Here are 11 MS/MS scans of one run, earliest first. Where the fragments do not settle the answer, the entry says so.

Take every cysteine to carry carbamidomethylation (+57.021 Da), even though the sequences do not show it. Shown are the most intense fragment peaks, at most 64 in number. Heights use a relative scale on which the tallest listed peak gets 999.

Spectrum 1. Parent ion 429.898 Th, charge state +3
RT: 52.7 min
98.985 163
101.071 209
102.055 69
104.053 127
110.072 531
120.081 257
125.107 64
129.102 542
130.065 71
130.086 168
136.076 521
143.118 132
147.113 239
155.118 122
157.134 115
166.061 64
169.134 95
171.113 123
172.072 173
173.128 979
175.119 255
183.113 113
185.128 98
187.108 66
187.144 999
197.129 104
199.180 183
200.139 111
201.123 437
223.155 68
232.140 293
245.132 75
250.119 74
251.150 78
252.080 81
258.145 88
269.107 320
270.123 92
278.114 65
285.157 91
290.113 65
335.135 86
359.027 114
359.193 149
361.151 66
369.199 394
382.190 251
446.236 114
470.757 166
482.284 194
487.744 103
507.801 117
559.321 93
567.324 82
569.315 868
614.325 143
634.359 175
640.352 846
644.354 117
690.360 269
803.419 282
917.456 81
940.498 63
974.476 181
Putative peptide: TIMHLMINNAK as its M+2 isotope
ID confidence: 99%
Could also be: nothing close
Modifications: none
Matched intensity: 31%
Protein: Dynamin-2 (dnm2a, A0A8C4EHB9)
Neutral mass: 1286.672 Da (M+2 peak)
Residues whose order the peaks leave open: T1-M3, H4-L5, N8-A10
Fragment assignments:
98.985 163 ?
101.071 209 ?
102.055 69 ?
104.053 127 imm M
110.072 531 imm H
120.081 257 ?
125.107 64 ?
129.102 542 y1-H2O
130.065 71 ?
130.086 168 y1-NH3
136.076 521 ?
143.118 132 ?
147.113 239 y1
155.118 122 ?
157.134 115 ?
166.061 64 ?
169.134 95 ?
171.113 123 ?
172.072 173 ?
173.128 979 ?
175.119 255 ?
183.113 113 ?
185.128 98 ?
187.108 66 ?
187.144 999 a2
197.129 104 b2-H2O
199.180 183 ?
200.139 111 y2-H2O
201.123 437 y2-NH3
223.155 68 ?
232.140 293 ?
245.132 75 ?
250.119 74 ?
251.150 78 ?
252.080 81 ?
258.145 88 ?
269.107 320 ?
270.123 92 ?
278.114 65 ?
285.157 91 ?
290.113 65 ?
335.135 86 ?
359.027 114 ?
359.193 149 ?
361.151 66 ?
369.199 394 ?
382.190 251 internal IMH
446.236 114 y4
470.757 166 y8++
482.284 194 ?
487.744 103 ?
507.801 117 ?
559.321 93 y5
567.324 82 ?
569.315 868 ?
614.325 143 ?
634.359 175 ?
640.352 846 ?
644.354 117 ?
690.360 269 y6
803.419 282 ?
917.456 81 ?
940.498 63 y8
974.476 181 ?

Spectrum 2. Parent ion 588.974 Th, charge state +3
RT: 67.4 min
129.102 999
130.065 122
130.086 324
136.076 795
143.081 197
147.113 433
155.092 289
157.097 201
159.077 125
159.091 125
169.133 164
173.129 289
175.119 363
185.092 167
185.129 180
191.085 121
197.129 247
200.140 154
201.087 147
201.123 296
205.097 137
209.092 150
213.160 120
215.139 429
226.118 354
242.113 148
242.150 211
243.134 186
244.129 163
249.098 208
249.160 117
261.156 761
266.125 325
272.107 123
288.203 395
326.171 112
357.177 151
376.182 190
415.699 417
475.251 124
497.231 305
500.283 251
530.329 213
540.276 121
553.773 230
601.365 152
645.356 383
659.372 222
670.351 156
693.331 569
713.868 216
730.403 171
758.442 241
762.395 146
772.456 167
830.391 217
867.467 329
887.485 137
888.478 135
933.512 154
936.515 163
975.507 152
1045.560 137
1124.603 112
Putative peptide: HQAQIDHYLALVN[Deamidated]NK
ID confidence: 98%
Could also be: nothing close
Modifications: deamidation on N13
Matched intensity: 42%
Protein: Reticulon (LOC127350257, A0A8P4G919)
Neutral mass: 1763.900 Da
Residues whose order the peaks leave open: H1-Q2, A3-D6, A10-L11
Fragment assignments:
129.102 999 y1-H2O
130.065 122 ?
130.086 324 y1-NH3
136.076 795 imm Y
143.081 197 ?
147.113 433 y1
155.092 289 ?
157.097 201 ?
159.077 125 ?
159.091 125 ?
169.133 164 ?
173.129 289 ?
175.119 363 ?
185.092 167 ?
185.129 180 ?
191.085 121 ?
197.129 247 ?
200.140 154 ?
201.087 147 ?
201.123 296 ?
205.097 137 ?
209.092 150 ?
213.160 120 ?
215.139 429 ?
226.118 354 ?
242.113 148 ?
242.150 211 ?
243.134 186 ?
244.129 163 y2-NH3
249.098 208 b2-NH3
249.160 117 ?
261.156 761 y2
266.125 325 b2
272.107 123 ?
288.203 395 ?
326.171 112 ?
357.177 151 internal QID
376.182 190 y3
415.699 417 b7++
475.251 124 y4
497.231 305 b8++
500.283 251 ?
530.329 213 ?
540.276 121 ?
553.773 230 b9++
601.365 152 ?
645.356 383 ?
659.372 222 y6
670.351 156 ?
693.331 569 b6
713.868 216 ?
730.403 171 ?
758.442 241 ?
762.395 146 ?
772.456 167 y7
830.391 217 b7
867.467 329 ?
887.485 137 ?
888.478 135 ?
933.512 154 ?
936.515 163 ?
975.507 152 ?
1045.560 137 ?
1124.603 112 ?

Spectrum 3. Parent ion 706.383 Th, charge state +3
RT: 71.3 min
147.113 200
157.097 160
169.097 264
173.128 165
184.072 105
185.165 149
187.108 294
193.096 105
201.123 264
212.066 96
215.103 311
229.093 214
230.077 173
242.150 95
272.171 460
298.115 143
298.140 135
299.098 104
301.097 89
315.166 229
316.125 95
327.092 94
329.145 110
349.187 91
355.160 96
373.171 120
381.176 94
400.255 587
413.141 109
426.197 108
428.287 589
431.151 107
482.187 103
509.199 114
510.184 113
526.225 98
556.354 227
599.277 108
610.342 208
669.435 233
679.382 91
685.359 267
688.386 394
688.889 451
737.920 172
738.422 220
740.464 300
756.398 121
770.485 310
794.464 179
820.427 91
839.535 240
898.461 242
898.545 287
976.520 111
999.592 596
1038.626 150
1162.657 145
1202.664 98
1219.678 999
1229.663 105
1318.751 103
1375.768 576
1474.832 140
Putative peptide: VN[Deamidated]NNSLVGVGYTQTLRPGVK
ID confidence: 95%
Could also be: nothing close
Modifications: deamidation on N2
Matched intensity: 64%
Protein: Non-selective voltage-gated ion channel VDAC2 (vdac2, A0A8C4GVP1)
Neutral mass: 2116.127 Da
Residues whose order the peaks leave open: V1-N2, N4-S5, P17-V19
Fragment assignments:
147.113 200 y1
157.097 160 internal VG
169.097 264 ?
173.128 165 internal SL-CO
184.072 105 ?
185.165 149 ?
187.108 294 a2
193.096 105 ?
201.123 264 internal SL
212.066 96 ?
215.103 311 b2
229.093 214 internal NN
230.077 173 internal N[Deamidated]N
242.150 95 ?
272.171 460 ?
298.115 143 internal NNS-H2O
298.140 135 ?
299.098 104 ?
301.097 89 ?
315.166 229 internal NSL
316.125 95 internal NNS
327.092 94 ?
329.145 110 b3
349.187 91 ?
355.160 96 ?
373.171 120 ?
381.176 94 ?
400.255 587 y4
413.141 109 ?
426.197 108 ?
428.287 589 ?
431.151 107 internal N[Deamidated]NNS
482.187 103 ?
509.199 114 ?
510.184 113 ?
526.225 98 ?
556.354 227 y5
599.277 108 ?
610.342 208 y11++
669.435 233 y6
679.382 91 y13-H2O++
685.359 267 ?
688.386 394 y13++
688.889 451 y13++ iso1
737.920 172 y14++
738.422 220 y14++ iso1
740.464 300 ?
756.398 121 ?
770.485 310 y7
794.464 179 y15++
820.427 91 ?
839.535 240 ?
898.461 242 b9
898.545 287 y8
976.520 111 ?
999.592 596 y9
1038.626 150 ?
1162.657 145 y10
1202.664 98 ?
1219.678 999 y11
1229.663 105 ?
1318.751 103 y12
1375.768 576 y13
1474.832 140 y14

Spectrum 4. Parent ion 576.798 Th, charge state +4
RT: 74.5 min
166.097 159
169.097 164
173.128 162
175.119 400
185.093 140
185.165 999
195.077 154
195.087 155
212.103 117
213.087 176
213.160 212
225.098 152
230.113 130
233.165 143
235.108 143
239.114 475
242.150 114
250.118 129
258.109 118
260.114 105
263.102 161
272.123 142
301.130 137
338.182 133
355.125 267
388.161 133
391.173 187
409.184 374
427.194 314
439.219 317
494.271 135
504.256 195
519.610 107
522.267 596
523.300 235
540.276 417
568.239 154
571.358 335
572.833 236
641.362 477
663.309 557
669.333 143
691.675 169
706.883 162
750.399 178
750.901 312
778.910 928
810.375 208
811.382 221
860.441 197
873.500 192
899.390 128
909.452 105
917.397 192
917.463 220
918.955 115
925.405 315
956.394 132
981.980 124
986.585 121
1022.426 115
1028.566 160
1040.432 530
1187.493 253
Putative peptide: VLQENYGSMHVNFGRPLSVR as its M+1 isotope
ID confidence: 98%
Could also be: nothing close
Modifications: none
Matched intensity: 35%
Protein: Glyceronephosphate O-acyltransferase 2 (gnpat2, A0A8P4GG48)
Neutral mass: 2303.163 Da (M+1 peak)
Residues whose order the peaks leave open: V1-L2, N12-R15, P16-V19
Fragment assignments:
166.097 159 ?
169.097 164 ?
173.128 162 ?
175.119 400 y1
185.093 140 ?
185.165 999 a2
195.077 154 ?
195.087 155 ?
212.103 117 ?
213.087 176 ?
213.160 212 b2
225.098 152 ?
230.113 130 ?
233.165 143 ?
235.108 143 ?
239.114 475 ?
242.150 114 ?
250.118 129 ?
258.109 118 ?
260.114 105 ?
263.102 161 ?
272.123 142 ?
301.130 137 ?
338.182 133 ?
355.125 267 ?
388.161 133 ?
391.173 187 ?
409.184 374 ?
427.194 314 ?
439.219 317 ?
494.271 135 ?
504.256 195 ?
519.610 107 y14+++
522.267 596 ?
523.300 235 y9++
540.276 417 ?
568.239 154 ?
571.358 335 y5
572.833 236 y10++
641.362 477 y11++
663.309 557 ?
669.333 143 ?
691.675 169 ?
706.883 162 y12++
750.399 178 y13++
750.901 312 y13++ iso1
778.910 928 y14++
810.375 208 ?
811.382 221 ?
860.441 197 y15++
873.500 192 ?
899.390 128 ?
909.452 105 ?
917.397 192 ?
917.463 220 y16++
918.955 115 ?
925.405 315 ?
956.394 132 ?
981.980 124 y17++
986.585 121 ?
1022.426 115 ?
1028.566 160 y9-NH3
1040.432 530 ?
1187.493 253 ?

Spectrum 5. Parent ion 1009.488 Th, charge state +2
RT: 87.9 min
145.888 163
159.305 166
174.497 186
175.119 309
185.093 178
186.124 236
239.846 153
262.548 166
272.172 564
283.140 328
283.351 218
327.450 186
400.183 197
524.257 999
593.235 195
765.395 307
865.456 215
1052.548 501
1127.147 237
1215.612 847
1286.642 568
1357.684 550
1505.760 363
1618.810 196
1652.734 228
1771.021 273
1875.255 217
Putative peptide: SGSPANFAAYTSVLQPHDR
ID confidence: 90%
Could also be: nothing close
Modifications: none
Matched intensity: 57%
Protein: glycine hydroxymethyltransferase (LOC127377667, A0A8C4H5R4)
Neutral mass: 2016.961 Da
Residues whose order the peaks leave open: S1-A5, N6-F7, T11-V13, L14-Q15, P16-D18
Fragment assignments:
145.888 163 ?
159.305 166 ?
174.497 186 ?
175.119 309 y1
185.093 178 internal SP
186.124 236 ?
239.846 153 ?
262.548 166 ?
272.172 564 ?
283.140 328 internal PAN
283.351 218 ?
327.450 186 ?
400.183 197 b5
524.257 999 y4
593.235 195 ?
765.395 307 y6
865.456 215 ?
1052.548 501 y9
1127.147 237 ?
1215.612 847 y10
1286.642 568 y11
1357.684 550 y12
1505.760 363 ?
1618.810 196 y14
1652.734 228 ?
1771.021 273 ?
1875.255 217 ?

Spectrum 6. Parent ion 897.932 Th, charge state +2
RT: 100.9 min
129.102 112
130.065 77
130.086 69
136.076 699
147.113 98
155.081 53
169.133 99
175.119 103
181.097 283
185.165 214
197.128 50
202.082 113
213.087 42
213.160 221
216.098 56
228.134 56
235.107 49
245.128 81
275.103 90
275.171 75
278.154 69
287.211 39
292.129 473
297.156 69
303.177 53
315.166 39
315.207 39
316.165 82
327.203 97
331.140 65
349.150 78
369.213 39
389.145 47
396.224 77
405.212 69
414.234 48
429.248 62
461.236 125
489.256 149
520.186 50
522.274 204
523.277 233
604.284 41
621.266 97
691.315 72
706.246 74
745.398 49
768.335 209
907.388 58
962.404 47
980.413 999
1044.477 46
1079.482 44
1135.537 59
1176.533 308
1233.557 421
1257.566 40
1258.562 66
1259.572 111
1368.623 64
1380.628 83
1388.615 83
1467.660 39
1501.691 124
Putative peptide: VLNSFGPVPDFCGEGAK as its M+1 isotope
ID confidence: 99%
Could also be: nothing close
Modifications: only the fixed ones
Matched intensity: 59%
Protein: Crystallin, lambda 1 (cryl1, A0A8C4EZ84)
Neutral mass: 1793.849 Da (M+1 peak)
Residues whose order the peaks leave open: V1-L2, P9-D10, G13-E14, G15-A16
Fragment assignments:
129.102 112 y1-H2O
130.065 77 ?
130.086 69 y1-NH3
136.076 699 ?
147.113 98 y1
155.081 53 internal GP
169.133 99 internal PV-CO
175.119 103 ?
181.097 283 ?
185.165 214 a2
197.128 50 internal PV
202.082 113 internal NS
213.087 42 internal PD
213.160 221 b2
216.098 56 ?
228.134 56 internal LN
235.107 49 internal SF
245.128 81 ?
275.103 90 ?
275.171 75 y3
278.154 69 ?
287.211 39 ?
292.129 473 internal SFG
297.156 69 internal LNS-H2O
303.177 53 ?
315.166 39 internal LNS
315.207 39 ?
316.165 82 ?
327.203 97 b3
331.140 65 internal NSF-H2O
349.150 78 internal NSF
369.213 39 ?
389.145 47 ?
396.224 77 b4-H2O
405.212 69 ?
414.234 48 b4
429.248 62 ?
461.236 125 y5
489.256 149 ?
520.186 50 internal PDFC
522.274 204 ?
523.277 233 ?
604.284 41 ?
621.266 97 y6
691.315 72 ?
706.246 74 internal PDFCGE
745.398 49 ?
768.335 209 y7
907.388 58 ?
962.404 47 y9-H2O
980.413 999 y9
1044.477 46 ?
1079.482 44 y10
1135.537 59 ?
1176.533 308 y11
1233.557 421 y12
1257.566 40 ?
1258.562 66 ?
1259.572 111 ?
1368.623 64 ?
1380.628 83 y13
1388.615 83 ?
1467.660 39 y14
1501.691 124 ?

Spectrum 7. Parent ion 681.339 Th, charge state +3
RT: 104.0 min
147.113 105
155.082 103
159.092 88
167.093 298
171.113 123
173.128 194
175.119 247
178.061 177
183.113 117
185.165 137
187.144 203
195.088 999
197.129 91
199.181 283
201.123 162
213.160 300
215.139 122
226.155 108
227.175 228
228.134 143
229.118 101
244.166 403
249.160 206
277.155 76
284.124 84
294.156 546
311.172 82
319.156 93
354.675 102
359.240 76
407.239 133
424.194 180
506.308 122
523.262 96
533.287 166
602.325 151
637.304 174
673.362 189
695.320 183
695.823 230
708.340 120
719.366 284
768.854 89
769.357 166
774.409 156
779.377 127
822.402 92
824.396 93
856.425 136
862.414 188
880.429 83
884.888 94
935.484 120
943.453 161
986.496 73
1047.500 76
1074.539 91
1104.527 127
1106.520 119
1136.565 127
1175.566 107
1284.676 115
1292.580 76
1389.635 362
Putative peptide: GHVLVFPGEYSHWLNMR
ID confidence: 99%
Could also be: nothing close
Modifications: none
Matched intensity: 40%
Protein: UDP-glucuronosyltransferase (A0A8C4IFW2)
Neutral mass: 2040.995 Da
Residues whose order the peaks leave open: G1-H2, G8-E9, L14-M16
Fragment assignments:
147.113 105 ?
155.082 103 ?
159.092 88 imm W
167.093 298 a2
171.113 123 ?
173.128 194 ?
175.119 247 y1
178.061 177 ?
183.113 117 ?
185.165 137 ?
187.144 203 ?
195.088 999 b2
197.129 91 ?
199.181 283 ?
201.123 162 ?
213.160 300 ?
215.139 122 ?
226.155 108 ?
227.175 228 ?
228.134 143 ?
229.118 101 ?
244.166 403 ?
249.160 206 ?
277.155 76 ?
284.124 84 internal PGE
294.156 546 b3
311.172 82 ?
319.156 93 ?
354.675 102 ?
359.240 76 ?
407.239 133 b4
424.194 180 ?
506.308 122 b5
523.262 96 ?
533.287 166 y4
602.325 151 ?
637.304 174 ?
673.362 189 ?
695.320 183 y11++
695.823 230 y11++ iso1
708.340 120 ?
719.366 284 y5
768.854 89 y12++
769.357 166 ?
774.409 156 ?
779.377 127 ?
822.402 92 ?
824.396 93 ?
856.425 136 y6
862.414 188 ?
880.429 83 ?
884.888 94 ?
935.484 120 ?
943.453 161 y7
986.496 73 ?
1047.500 76 ?
1074.539 91 ?
1104.527 127 ?
1106.520 119 y8
1136.565 127 ?
1175.566 107 ?
1284.676 115 ?
1292.580 76 y10
1389.635 362 y11

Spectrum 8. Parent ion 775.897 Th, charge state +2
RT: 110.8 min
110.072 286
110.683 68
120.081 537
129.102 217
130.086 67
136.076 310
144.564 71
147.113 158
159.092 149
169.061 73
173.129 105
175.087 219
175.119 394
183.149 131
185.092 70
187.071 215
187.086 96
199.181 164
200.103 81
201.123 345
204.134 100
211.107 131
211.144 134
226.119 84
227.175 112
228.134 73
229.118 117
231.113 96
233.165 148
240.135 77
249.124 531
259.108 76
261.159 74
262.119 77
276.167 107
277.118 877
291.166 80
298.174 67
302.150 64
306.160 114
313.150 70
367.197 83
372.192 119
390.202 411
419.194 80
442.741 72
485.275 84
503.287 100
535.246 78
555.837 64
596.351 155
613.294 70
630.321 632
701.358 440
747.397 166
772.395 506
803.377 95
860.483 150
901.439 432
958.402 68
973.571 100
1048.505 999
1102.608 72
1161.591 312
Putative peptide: GENFEIIIVDTSGR as its M+1 isotope
ID confidence: 80%
Could also be: nothing close
Neutral mass: 1549.779 Da (M+1 peak)
Fragment assignments:
110.072 286 ?
110.683 68 ?
120.081 537 imm F
129.102 217 ?
130.086 67 ?
136.076 310 ?
144.564 71 ?
147.113 158 ?
159.092 149 ?
169.061 73 b2-H2O
173.129 105 ?
175.087 219 ?
175.119 394 y1
183.149 131 ?
185.092 70 ?
187.071 215 b2
187.086 96 ?
199.181 164 ?
200.103 81 ?
201.123 345 ?
204.134 100 ?
211.107 131 ?
211.144 134 ?
226.119 84 ?
227.175 112 ?
228.134 73 ?
229.118 117 ?
231.113 96 ?
233.165 148 ?
240.135 77 ?
249.124 531 ?
259.108 76 ?
261.159 74 ?
262.119 77 ?
276.167 107 ?
277.118 877 ?
291.166 80 ?
298.174 67 ?
302.150 64 ?
306.160 114 ?
313.150 70 ?
367.197 83 ?
372.192 119 ?
390.202 411 ?
419.194 80 ?
442.741 72 ?
485.275 84 ?
503.287 100 ?
535.246 78 y5
555.837 64 ?
596.351 155 ?
613.294 70 ?
630.321 632 ?
701.358 440 ?
747.397 166 y7
772.395 506 ?
803.377 95 ?
860.483 150 y8
901.439 432 ?
958.402 68 ?
973.571 100 y9
1048.505 999 ?
1102.608 72 y10
1161.591 312 ?

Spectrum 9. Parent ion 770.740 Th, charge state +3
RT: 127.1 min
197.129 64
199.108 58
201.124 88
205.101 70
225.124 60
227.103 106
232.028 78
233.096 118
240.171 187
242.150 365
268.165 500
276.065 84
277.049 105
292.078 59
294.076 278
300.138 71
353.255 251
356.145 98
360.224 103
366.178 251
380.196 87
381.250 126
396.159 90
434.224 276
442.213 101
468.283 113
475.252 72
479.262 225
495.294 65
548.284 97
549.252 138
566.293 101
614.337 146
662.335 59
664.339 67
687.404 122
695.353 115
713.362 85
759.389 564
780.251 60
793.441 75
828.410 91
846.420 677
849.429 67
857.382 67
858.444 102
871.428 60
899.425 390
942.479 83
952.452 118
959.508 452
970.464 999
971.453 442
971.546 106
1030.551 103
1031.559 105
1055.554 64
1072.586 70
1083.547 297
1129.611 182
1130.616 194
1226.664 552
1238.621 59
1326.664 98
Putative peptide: IDHLSFGEAIPGIISPLDGTEK as its M+1 isotope
ID confidence: 99%
Could also be: nothing close
Modifications: none
Matched intensity: 63%
Protein: Endoplasmic reticulum-Golgi intermediate compartment protein (LOC127352906, A0A8C4F303)
Neutral mass: 2309.198 Da (M+1 peak)
Residues whose order the peaks leave open: I1-H3, G7-E8, G19-K22
Fragment assignments:
197.129 64 ?
199.108 58 ?
201.124 88 a2
205.101 70 ?
225.124 60 ?
227.103 106 ?
232.028 78 ?
233.096 118 ?
240.171 187 ?
242.150 365 ?
268.165 500 internal IPG
276.065 84 ?
277.049 105 ?
292.078 59 ?
294.076 278 ?
300.138 71 ?
353.255 251 ?
356.145 98 ?
360.224 103 ?
366.178 251 b3
380.196 87 y7++
381.250 126 internal IPGI
396.159 90 ?
434.224 276 y4
442.213 101 ?
468.283 113 internal PGIIS
475.252 72 ?
479.262 225 b4
495.294 65 ?
548.284 97 b5-H2O
549.252 138 y5
566.293 101 b5
614.337 146 ?
662.335 59 y6
664.339 67 ?
687.404 122 ?
695.353 115 b6-H2O
713.362 85 b6
759.389 564 y7
780.251 60 ?
793.441 75 ?
828.410 91 y8-H2O
846.420 677 y8
849.429 67 ?
857.382 67 ?
858.444 102 ?
871.428 60 a8
899.425 390 b8
942.479 83 y9-NH3
952.452 118 b9-H2O
959.508 452 y9
970.464 999 b9
971.453 442 ?
971.546 106 ?
1030.551 103 ?
1031.559 105 ?
1055.554 64 y10-NH3
1072.586 70 y10
1083.547 297 b10
1129.611 182 y11
1130.616 194 y11 iso1
1226.664 552 y12
1238.621 59 ?
1326.664 98 ?

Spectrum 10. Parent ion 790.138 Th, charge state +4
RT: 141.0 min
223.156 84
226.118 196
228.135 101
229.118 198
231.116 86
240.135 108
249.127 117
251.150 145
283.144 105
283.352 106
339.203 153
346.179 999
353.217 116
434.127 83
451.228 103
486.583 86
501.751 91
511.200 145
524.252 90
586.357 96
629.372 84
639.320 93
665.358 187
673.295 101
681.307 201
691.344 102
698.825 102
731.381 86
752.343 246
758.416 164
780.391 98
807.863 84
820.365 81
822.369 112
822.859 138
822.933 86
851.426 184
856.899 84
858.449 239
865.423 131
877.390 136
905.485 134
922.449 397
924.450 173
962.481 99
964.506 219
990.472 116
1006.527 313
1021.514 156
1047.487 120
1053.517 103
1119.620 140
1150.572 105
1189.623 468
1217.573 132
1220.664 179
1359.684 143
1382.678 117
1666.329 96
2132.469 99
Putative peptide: HLDYLIHCTNEMNVNIPQLADTLFER as its M+1 isotope
ID confidence: 85%
Could also be: nothing close
Modifications: only the fixed ones
Matched intensity: 23%
Protein: Phosphatidylinositol-binding clathrin assembly protein (si:ch211-200p22.4, A0A8C4GE33)
Neutral mass: 3156.523 Da (M+1 peak)
Residues whose order the peaks leave open: H1-L2, D3-E11, M12-N13, V14-I16, P17-Q18, T22-L23, F24-R26
Fragment assignments:
223.156 84 a2
226.118 196 y3++
228.135 101 ?
229.118 198 ?
231.116 86 ?
240.135 108 ?
249.127 117 ?
251.150 145 b2
283.144 105 ?
283.352 106 ?
339.203 153 internal IPQ
346.179 999 ?
353.217 116 ?
434.127 83 ?
451.228 103 y3
486.583 86 ?
501.751 91 ?
511.200 145 ?
524.252 90 ?
586.357 96 ?
629.372 84 ?
639.320 93 ?
665.358 187 y5
673.295 101 ?
681.307 201 ?
691.344 102 ?
698.825 102 b11++
731.381 86 ?
752.343 246 ?
758.416 164 y13++
780.391 98 y6
807.863 84 ?
820.365 81 ?
822.369 112 ?
822.859 138 ?
822.933 86 ?
851.426 184 y7
856.899 84 ?
858.449 239 ?
865.423 131 ?
877.390 136 ?
905.485 134 ?
922.449 397 ?
924.450 173 ?
962.481 99 ?
964.506 219 y8
990.472 116 ?
1006.527 313 ?
1021.514 156 ?
1047.487 120 ?
1053.517 103 ?
1119.620 140 ?
1150.572 105 ?
1189.623 468 y10
1217.573 132 ?
1220.664 179 ?
1359.684 143 ?
1382.678 117 ?
1666.329 96 ?
2132.469 99 ?

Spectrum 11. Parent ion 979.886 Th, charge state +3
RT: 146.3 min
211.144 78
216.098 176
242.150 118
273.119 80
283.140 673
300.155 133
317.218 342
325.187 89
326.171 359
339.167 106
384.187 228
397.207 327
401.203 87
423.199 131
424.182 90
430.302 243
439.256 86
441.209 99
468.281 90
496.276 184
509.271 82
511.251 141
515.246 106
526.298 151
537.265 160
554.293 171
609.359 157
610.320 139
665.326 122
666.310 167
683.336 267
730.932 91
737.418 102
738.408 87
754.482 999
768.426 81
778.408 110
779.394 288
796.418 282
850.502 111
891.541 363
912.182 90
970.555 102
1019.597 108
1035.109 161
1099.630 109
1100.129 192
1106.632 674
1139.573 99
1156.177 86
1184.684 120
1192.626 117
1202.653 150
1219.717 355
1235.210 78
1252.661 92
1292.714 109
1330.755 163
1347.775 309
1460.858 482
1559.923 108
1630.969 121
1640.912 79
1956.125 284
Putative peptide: SVPANTGLELPLDAVLQLSQHPNILGLK
ID confidence: 99%
Could also be: nothing close
Modifications: none
Matched intensity: 70%
Protein: 4-hydroxy-2-oxoglutarate aldolase, mitochondrial (hoga1, A0A8C4DU53)
Neutral mass: 2936.636 Da
Residues whose order the peaks leave open: S1-N5, P11-D13, P22-I24, G26-K28
Fragment assignments:
211.144 78 internal LP
216.098 176 internal NT
242.150 118 internal LQ
273.119 80 internal NTG
283.140 673 internal PAN
300.155 133 internal GLE
317.218 342 y3
325.187 89 internal PNI
326.171 359 internal PLD
339.167 106 ?
384.187 228 internal PANT
397.207 327 internal PLDA
401.203 87 internal TGLE
423.199 131 ?
424.182 90 ?
430.302 243 y4
439.256 86 internal LPLD
441.209 99 internal PANTG
468.281 90 ?
496.276 184 internal PLDAV
509.271 82 ?
511.251 141 ?
515.246 106 ?
526.298 151 ?
537.265 160 ?
554.293 171 internal PANTGL
609.359 157 internal PLDAVL
610.320 139 ?
665.326 122 ?
666.310 167 ?
683.336 267 ?
730.932 91 y13++
737.418 102 ?
738.408 87 ?
754.482 999 y7
768.426 81 ?
778.408 110 ?
779.394 288 ?
796.418 282 ?
850.502 111 ?
891.541 363 y8
912.182 90 ?
970.555 102 ?
1019.597 108 y9
1035.109 161 y19++
1099.630 109 y20++
1100.129 192 y20++ iso1
1106.632 674 y10
1139.573 99 ?
1156.177 86 y21++
1184.684 120 y22++
1192.626 117 ?
1202.653 150 ?
1219.717 355 y11
1235.210 78 y23++
1252.661 92 ?
1292.714 109 ?
1330.755 163 y12-NH3
1347.775 309 y12
1460.858 482 y13
1559.923 108 y14
1630.969 121 y15
1640.912 79 ?
1956.125 284 y18

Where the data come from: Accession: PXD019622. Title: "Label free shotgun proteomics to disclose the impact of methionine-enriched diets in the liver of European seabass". Sample origin: Dicentrarchus labrax. Sample conditions: material: liver; time: 85 days of feeding. The proteins had been digested by trypsin. Instrument of acquisition: Q Exactive.